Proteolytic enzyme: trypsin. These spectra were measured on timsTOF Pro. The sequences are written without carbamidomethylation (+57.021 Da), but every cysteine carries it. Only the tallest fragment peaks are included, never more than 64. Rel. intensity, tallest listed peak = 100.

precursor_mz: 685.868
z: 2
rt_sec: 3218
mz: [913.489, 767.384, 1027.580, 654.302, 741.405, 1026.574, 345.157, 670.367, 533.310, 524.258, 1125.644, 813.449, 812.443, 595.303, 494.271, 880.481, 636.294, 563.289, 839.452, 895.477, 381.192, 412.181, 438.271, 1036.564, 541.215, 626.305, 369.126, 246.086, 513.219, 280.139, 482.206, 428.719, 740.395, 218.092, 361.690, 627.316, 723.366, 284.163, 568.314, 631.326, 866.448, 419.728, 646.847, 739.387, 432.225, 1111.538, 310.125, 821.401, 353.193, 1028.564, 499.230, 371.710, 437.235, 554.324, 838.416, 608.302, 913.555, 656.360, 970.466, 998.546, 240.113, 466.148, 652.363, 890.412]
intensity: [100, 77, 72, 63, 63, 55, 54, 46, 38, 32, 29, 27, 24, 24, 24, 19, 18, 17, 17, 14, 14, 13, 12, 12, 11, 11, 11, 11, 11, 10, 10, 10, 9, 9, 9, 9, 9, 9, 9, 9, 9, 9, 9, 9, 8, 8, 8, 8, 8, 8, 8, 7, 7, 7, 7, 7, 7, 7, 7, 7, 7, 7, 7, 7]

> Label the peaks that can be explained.
533.310 is y4, 670.367 is y5 +H, 741.405 is y6 +A, 812.443 is y7 +A, 913.489 is y8 +T, 1026.574 is y9 +L, 1125.644 is y10 +V, 246.086 is b2 +NM, 345.157 is b3 +V, 838.416 is b8, 1111.538 is b10 +CL, 895.477 is y8-H2O, 554.324 is y10-H2O++, 821.401 is b8-NH3, 218.092 is a2, 280.139 is AAH internal

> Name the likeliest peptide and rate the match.
NMVLTAAHCLIK (near certain, 99%)

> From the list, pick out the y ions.
y4, y5, y6, y7, y8, y9 and y10.